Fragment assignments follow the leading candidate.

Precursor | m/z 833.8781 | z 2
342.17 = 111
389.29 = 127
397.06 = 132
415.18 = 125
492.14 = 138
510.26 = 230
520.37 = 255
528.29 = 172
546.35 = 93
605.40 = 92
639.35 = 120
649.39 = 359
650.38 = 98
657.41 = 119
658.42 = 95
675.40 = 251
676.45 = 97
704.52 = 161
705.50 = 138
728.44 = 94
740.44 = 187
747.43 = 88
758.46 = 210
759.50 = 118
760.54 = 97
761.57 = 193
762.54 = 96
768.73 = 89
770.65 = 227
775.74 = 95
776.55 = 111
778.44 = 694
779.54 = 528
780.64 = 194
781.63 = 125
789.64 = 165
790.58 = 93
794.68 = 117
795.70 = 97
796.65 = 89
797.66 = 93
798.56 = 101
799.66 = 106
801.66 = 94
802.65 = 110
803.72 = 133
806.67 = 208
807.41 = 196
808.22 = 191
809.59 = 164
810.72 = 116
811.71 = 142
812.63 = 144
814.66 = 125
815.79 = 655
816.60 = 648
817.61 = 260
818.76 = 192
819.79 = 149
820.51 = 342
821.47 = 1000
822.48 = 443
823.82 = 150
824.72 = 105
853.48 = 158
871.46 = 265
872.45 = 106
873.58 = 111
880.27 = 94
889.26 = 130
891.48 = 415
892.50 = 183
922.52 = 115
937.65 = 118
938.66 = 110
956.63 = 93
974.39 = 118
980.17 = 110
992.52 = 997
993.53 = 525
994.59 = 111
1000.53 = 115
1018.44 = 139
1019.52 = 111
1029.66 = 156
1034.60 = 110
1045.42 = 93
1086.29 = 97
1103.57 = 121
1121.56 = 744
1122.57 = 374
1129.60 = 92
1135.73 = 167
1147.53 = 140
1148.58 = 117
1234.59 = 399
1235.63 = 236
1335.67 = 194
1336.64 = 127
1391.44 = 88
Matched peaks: 389.29 [y3], 520.37 [y4], 649.39 [y5], 778.44 [y6], 891.48 [y7], 992.52 [y8], 1121.56 [y9], 1234.59 [y10], 1335.67 [y11], 546.35 [b4], 675.40 [b5], 1018.44 [b8], 1147.53 [b9], 1103.57 [y9-18], 415.18 [b3-18], 528.29 [b4-18], 871.46 [b7-18], 650.38 [y5 isotope], 676.45 [b5 isotope], 872.45 [b7-18 isotope], 892.50 [y7 isotope], 993.53 [y8 isotope], 1019.52 [b8 isotope], 1122.57 [y9 isotope], 1148.58 [b9 isotope], 1235.63 [y10 isotope], 1336.64 [y11 isotope]
ID: (+42.01)-EC(+57.02)TLETLEEMLEK
Match probability: 0.75
Could also be: something else (0.25)

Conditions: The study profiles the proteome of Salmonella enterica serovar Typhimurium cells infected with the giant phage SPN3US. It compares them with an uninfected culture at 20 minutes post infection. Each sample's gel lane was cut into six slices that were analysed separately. Digestion: trypsin. Mass spectrometer used: LTQ Orbitrap Velos. Expect fragment mass errors of up to 0.5 m/z.